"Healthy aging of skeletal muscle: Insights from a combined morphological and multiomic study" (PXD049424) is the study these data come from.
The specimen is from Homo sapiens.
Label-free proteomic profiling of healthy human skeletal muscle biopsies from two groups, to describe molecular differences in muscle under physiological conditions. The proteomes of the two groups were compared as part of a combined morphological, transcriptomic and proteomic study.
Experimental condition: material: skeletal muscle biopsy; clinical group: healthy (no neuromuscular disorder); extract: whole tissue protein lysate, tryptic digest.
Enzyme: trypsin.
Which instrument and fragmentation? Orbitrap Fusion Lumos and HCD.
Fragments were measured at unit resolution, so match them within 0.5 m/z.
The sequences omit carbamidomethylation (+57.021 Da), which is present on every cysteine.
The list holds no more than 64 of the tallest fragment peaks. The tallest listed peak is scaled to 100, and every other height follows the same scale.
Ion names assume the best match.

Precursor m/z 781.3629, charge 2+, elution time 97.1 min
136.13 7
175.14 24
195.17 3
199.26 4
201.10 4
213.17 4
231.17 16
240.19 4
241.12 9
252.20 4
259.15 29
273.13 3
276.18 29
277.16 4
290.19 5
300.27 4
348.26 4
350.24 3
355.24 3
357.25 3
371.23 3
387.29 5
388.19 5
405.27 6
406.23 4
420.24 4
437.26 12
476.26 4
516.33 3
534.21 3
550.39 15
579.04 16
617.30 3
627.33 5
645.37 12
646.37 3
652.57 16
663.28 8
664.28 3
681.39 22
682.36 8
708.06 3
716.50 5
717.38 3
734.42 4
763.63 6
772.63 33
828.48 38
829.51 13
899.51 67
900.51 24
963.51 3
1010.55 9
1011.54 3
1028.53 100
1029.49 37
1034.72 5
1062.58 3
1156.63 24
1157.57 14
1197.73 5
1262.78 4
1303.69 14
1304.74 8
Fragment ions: 175.14 is y1 +R; 290.19 is y2 +D; 437.26 is y3 +F; 550.39 is y4 +L; 681.39 is y5 +M; 828.48 is y6 +F; 899.51 is y7 +A; 1028.53 is y8 +E; 1156.63 is y9 +K; 579.04 is y9(2+); 1303.69 is y10 +F; 652.57 is y10(2+); 259.15 is b2 +EE; 534.21 is b4 +FK; 734.42 is b6 +EA; 273.13 is y2-NH3; 420.24 is y3-NH3; 1010.55 is y8-H2O; 241.12 is b2-H2O; 388.19 is b3-H2O; 516.33 is b4-H2O; 645.37 is b5-H2O; 716.50 is b6-H2O; 231.17 is a2; 772.63 is p-H2O(2+); 682.36 is y5 isotope; 829.51 is y6 isotope; 900.51 is y7 isotope; 1029.49 is y8 isotope; 1157.57 is y9 isotope; 1304.74 is y10 isotope
Likeliest peptide: EEFKEAFMLFDR 90%
Modified residues: none; Calculated monoisotopic mass: 1560.7283 Da; Explained intensity: 79%; Bond coverage: 10 of 11; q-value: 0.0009; Protein: Myosin light chain 3 (MYL3, P08590); Order taken from the database: none